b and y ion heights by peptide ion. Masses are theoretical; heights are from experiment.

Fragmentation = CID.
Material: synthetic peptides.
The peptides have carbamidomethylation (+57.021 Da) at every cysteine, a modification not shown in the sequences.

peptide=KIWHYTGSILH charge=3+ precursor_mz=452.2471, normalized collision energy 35
156.077 (33) [y1]
269.161 (13) [y2]
283.166 (9) [b4^2]
314.177 (4) [y6^2]
364.698 (22) [b5^2]
382.245 (4) [y3]
395.708 (24) [y7^2]
415.221 (33) [b6^2]
443.732 (11) [b7^2]
464.238 (20) [y8^2]
469.277 (7) [y4]
487.248 (7) [b8^2]
526.298 (59) [y5]
543.790 (20) [b9^2]
557.277 (50) [y9^2]
565.325 (48) [b4]
600.332 (52) [b10^2]
613.819 (100) [y10^2]
627.346 (50) [y6]
790.409 (15) [y7]
927.468 (4) [y8]
1086.573 (4) [b9]

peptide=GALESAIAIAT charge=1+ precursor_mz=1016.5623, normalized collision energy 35
529.262 (2) [b6]
642.346 (8) [b7]
713.383 (42) [b8]
826.467 (100) [b9]
897.504 (85) [b10]

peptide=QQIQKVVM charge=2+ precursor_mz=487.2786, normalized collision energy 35
150.058 (47) [y1]
238.649 (5) [y4^2]
249.127 (64) [y2]
257.124 (12) [b2]
348.195 (11) [y3]
359.220 (14) [y6^2]
363.219 (36) [b6^2]
370.208 (11) [b3]
412.753 (100) [b7^2]
423.249 (12) [y7^2]
476.290 (36) [y4]
498.267 (9) [b4]
604.349 (33) [y5]
626.362 (5) [b5]
717.433 (31) [y6]
725.430 (39) [b6]
824.499 (50) [b7]
845.491 (3) [y7]

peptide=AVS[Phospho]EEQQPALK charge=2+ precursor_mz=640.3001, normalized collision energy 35
260.197 (6) [y2]
331.234 (2) [y3]
338.111 (3) [b3]
407.227 (1) [y7^2]
428.287 (100) [y4]
467.154 (2) [b4]
555.247 (12) [y9^2]
556.345 (24) [y5]
596.196 (13) [b5]
604.782 (4) [y10^2]
684.404 (19) [y6]
724.255 (8) [b6]
813.446 (18) [y7]
852.313 (28) [b7]
942.489 (6) [y8]
949.366 (1) [b8]
1020.403 (3) [b9]
1109.487 (14) [y9]
1133.487 (14) [b10]

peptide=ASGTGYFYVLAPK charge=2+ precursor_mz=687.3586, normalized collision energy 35
216.098 (1) [b3]
244.166 (64) [y2]
315.203 (81) [y3]
317.146 (13) [b4]
374.167 (6) [b5]
419.247 (2) [y7^2]
428.287 (71) [y4]
500.779 (6) [y8^2]
527.355 (54) [y5]
529.289 (2) [y9^2]
537.230 (19) [b6]
579.813 (16) [y10^2]
608.324 (38) [y11^2]
651.840 (29) [y12^2]
690.419 (4) [y6]
837.487 (100) [y7]
847.362 (19) [b8]
946.430 (33) [b9]
1000.550 (47) [y8]
1057.572 (81) [y9]
1059.515 (80) [b10]
1130.552 (84) [b11]
1158.619 (16) [y10]
1215.641 (14) [y11]
1227.604 (6) [b12]

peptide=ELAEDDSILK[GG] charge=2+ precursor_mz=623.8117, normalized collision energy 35
243.134 (7) [b2]
261.156 (100) [y1]
314.171 (2) [b3]
374.240 (90) [y2]
443.214 (5) [b4]
467.230 (2) [y7^2]
487.324 (7) [y3]
502.748 (11) [y8^2]
558.241 (4) [b5]
559.290 (5) [y9^2]
574.356 (8) [y4]
673.268 (4) [b6]
689.383 (9) [y5]
760.300 (3) [b7]
804.410 (27) [y6]
873.384 (15) [b8]
933.452 (16) [y7]
986.468 (37) [b9]
1004.490 (30) [y8]
1117.573 (2) [y9]

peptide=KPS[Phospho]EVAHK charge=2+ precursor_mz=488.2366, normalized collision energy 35
147.113 (14) [y1]
226.155 (100) [b2]
284.172 (13) [y2]
292.164 (5) [y5^2]
311.136 (7) [b5^2]
355.209 (14) [y3]
375.663 (14) [y6^2]
393.153 (6) [b3]
415.184 (42) [b7^2]
424.189 (57) [y7^2]
454.277 (29) [y4]
522.196 (7) [b4]
583.320 (24) [y5]
621.264 (16) [b5]
692.302 (21) [b6]
750.318 (75) [y6]
829.360 (45) [b7]
847.371 (22) [y7]

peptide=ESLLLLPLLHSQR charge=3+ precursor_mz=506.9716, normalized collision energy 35
425.748 (31) [y7^2]
443.250 (1) [b4]
482.290 (100) [y8^2]
538.832 (58) [y9^2]
595.374 (12) [y10^2]
651.916 (7) [y11^2]

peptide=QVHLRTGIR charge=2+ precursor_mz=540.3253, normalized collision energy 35
175.119 (38) [y1]
345.224 (8) [y3]
365.193 (15) [b3]
396.727 (23) [b7^2]
426.762 (46) [y7^2]
446.272 (38) [y4]
453.269 (15) [b8^2]
476.296 (23) [y8^2]
478.277 (15) [b4]
602.373 (8) [y5]
634.378 (15) [b5]
715.457 (8) [y6]
792.448 (23) [b7]
852.516 (15) [y7]
905.532 (100) [b8]
951.585 (15) [y8]

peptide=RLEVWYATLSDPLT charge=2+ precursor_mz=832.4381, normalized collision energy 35
330.202 (34) [y3]
399.235 (5) [b3]
445.229 (13) [y4]
498.303 (11) [b4]
510.269 (1) [b8^2]
532.261 (16) [y5]
566.811 (3) [b9^2]
610.327 (2) [b10^2]
645.345 (27) [y6]
667.841 (6) [b11^2]
684.383 (25) [b5]
716.367 (78) [b12^2]
746.393 (26) [y7]
772.909 (100) [b13^2]
817.430 (15) [y8]
847.446 (27) [b6]
918.483 (35) [b7]
980.494 (16) [y9]
1019.531 (41) [b8]
1132.615 (61) [b9]
1166.573 (8) [y10]
1219.647 (24) [b10]
1265.641 (2) [y11]
1334.674 (70) [b11]

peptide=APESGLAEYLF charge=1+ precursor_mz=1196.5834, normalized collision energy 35
555.277 (9) [b6]
626.314 (8) [b7]
755.397 (28) [y6]
899.451 (4) [y8]
918.420 (56) [b9]
1028.494 (2) [y9]
1031.504 (100) [b10]
1125.546 (3) [y10]

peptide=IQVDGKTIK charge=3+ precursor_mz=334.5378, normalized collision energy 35
130.602 (2) [y2^2]
147.113 (3) [y1]
242.150 (18) [b2]
273.684 (100) [y5^2]
361.245 (4) [y3]
371.708 (4) [b7^2]
380.732 (37) [y7^2]
428.250 (2) [b8^2]
444.761 (22) [y8^2]
456.245 (19) [b4]
546.361 (2) [y5]
661.388 (2) [y6]

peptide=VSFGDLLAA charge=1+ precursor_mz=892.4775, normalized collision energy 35
387.260 (2) [y4]
502.287 (12) [y5]
506.225 (5) [b5]
619.309 (18) [b6]
706.377 (13) [y7]
732.393 (78) [b7]
793.409 (4) [y8]
803.430 (100) [b8]

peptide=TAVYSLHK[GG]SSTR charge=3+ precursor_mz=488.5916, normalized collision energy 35
173.092 (6) [b2]
272.160 (4) [b3]
415.217 (2) [y6^2]
450.231 (2) [y4]
471.759 (2) [y7^2]
515.275 (12) [y8^2]
596.807 (55) [y9^2]
646.341 (100) [y10^2]
681.860 (6) [y11^2]